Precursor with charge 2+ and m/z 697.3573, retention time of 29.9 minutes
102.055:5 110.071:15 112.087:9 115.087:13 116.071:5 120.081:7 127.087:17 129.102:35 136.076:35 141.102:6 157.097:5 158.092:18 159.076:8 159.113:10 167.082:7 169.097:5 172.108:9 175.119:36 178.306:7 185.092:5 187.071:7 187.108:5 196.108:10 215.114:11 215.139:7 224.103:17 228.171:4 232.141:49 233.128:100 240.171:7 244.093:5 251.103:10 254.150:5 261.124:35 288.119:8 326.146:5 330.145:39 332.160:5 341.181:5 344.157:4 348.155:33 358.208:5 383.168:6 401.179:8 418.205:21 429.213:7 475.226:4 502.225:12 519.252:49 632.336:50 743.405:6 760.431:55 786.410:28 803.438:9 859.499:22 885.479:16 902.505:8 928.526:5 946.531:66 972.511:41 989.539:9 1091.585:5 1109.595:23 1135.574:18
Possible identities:
  (carb)-GSPYSVKITGEGR (0.85)
Modifications: carbamylation on the N-terminus; Chemical formula: C59H96N18O21; Error: +0.2 ppm; Bond coverage: 9 of 12; Precursor neutral mass: 1392.700 Da; Stretches of unproven order: G1-P3, G10-E11
Fragment matches: imm E = 102.055, imm R-NH3 = 112.087, imm Y = 136.076, int(SP-CO) = 157.097, y1-NH3 = 158.092, int(TG) = 159.076, int(SV-CO) = 159.113, int(SP-H2O) = 167.082, int(SV-H2O) = 169.097, y1 = 175.119, int(SP) = 185.092, int(GE) = 187.071, int(SV) = 187.108, y2-NH3 = 215.114, int(IT) = 215.139, int(VK) = 228.171, y2 = 232.141, int(PY-CO) = 233.128, int(GEG) = 244.093, int(YS) = 251.103, int(PY) = 261.124, int(TGE) = 288.119, int(SPY-H2O) = 330.145, y3-NH3 = 344.157, int(SPY) = 348.155, y4-NH3 = 401.179, y4 = 418.205, y5-NH3 = 502.225, y5 = 519.252, y6 = 632.336, y7-NH3 = 743.405, y7 = 760.431, y8 = 859.499, y9-H2O = 928.526, y9 = 946.531, y10-H2O = 1091.585, y10 = 1109.595

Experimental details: This sample is of Scylla paramamosain origin. Protease used: trypsin. The spectra come from Orbitrap Fusion Lumos, and fragmentation was by HCD.